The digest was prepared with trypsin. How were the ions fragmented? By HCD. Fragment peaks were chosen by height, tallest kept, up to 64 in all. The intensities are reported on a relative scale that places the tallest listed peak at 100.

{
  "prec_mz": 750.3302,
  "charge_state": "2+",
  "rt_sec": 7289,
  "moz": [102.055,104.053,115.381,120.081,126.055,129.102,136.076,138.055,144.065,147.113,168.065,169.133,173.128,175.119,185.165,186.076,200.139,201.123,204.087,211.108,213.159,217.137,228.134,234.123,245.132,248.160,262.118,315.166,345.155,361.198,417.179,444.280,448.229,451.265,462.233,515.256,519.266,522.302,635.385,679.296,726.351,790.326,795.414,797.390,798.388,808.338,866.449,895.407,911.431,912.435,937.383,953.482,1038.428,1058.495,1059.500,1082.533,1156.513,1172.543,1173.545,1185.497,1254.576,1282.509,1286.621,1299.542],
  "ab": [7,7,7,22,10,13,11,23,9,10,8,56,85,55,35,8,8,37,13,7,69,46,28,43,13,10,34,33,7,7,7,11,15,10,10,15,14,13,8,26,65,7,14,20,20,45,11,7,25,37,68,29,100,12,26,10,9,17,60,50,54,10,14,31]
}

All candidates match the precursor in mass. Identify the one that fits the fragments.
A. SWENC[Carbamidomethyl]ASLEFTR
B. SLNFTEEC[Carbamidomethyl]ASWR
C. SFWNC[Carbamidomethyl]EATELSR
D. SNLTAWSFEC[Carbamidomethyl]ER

Answer: B
How many b and y ions does each candidate match? 1 for A, 13 for B, 1 for C and 3 for D.

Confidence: 99%
Fragment matches: 102.055 [E immonium], 120.081 [F immonium], 173.128 [a2], 175.119 [y1], 201.123 [b2], 315.166 [b3], 345.155 [internal-ASW], 361.198 [y2], 448.229 [y3], 462.233 [b4], 519.266 [y4], 679.296 [y5], 790.326 [y6-H2O], 808.338 [y6], 937.383 [y7], 1038.428 [y8], 1185.497 [y9], 1282.509 [y10-NH3], 1299.542 [y10]
Looks chimeric with: VLINFNAPNPQDR/2 at m/z 749.39, with 213.159 [b2], 515.256 [y4], 726.351 [y6], 797.390 [y7], 911.431 [y8], 1058.495 [y9], 1172.543 [y10]